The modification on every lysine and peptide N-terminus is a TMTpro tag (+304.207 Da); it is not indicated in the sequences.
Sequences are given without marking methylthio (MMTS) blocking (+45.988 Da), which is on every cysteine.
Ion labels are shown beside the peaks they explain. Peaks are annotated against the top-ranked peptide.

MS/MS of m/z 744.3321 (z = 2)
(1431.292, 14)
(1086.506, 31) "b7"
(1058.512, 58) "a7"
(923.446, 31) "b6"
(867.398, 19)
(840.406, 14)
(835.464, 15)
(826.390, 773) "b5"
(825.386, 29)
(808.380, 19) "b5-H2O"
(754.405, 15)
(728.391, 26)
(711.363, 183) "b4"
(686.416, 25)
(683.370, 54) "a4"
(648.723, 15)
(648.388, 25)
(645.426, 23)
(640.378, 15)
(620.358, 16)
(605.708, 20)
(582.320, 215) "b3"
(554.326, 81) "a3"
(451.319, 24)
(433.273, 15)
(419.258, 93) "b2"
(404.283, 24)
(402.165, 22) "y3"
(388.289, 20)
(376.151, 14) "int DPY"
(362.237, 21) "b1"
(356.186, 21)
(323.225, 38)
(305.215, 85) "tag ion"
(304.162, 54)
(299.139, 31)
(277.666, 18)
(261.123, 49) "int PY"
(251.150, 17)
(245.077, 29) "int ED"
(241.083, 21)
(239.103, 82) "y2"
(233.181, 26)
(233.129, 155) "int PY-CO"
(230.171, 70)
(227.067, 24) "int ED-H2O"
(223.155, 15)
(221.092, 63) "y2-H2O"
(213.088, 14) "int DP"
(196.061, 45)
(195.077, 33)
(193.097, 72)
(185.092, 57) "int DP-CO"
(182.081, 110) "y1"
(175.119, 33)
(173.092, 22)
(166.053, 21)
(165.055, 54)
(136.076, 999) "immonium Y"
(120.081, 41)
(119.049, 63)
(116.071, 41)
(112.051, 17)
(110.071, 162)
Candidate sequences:
- GGYEDPYYGY: 0.99
Molecular formula: C64[13C]7H91N11[15N]2O22 | Mass error: -5.4 ppm | Intensity explained: 72% | Backbone bonds with an ion: 9 of 9 | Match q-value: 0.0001 | Observed mass: 1486.650 Da

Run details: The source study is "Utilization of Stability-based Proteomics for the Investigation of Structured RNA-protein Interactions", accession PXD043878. The sample analysed here came from Homo sapiens. Experimental condition: strain: LNCaP; material: nuclear lysate. Enzyme used for proteolysis: trypsin. The instrument in this experiment was Orbitrap Exploris 480; ions were fragmented by HCD.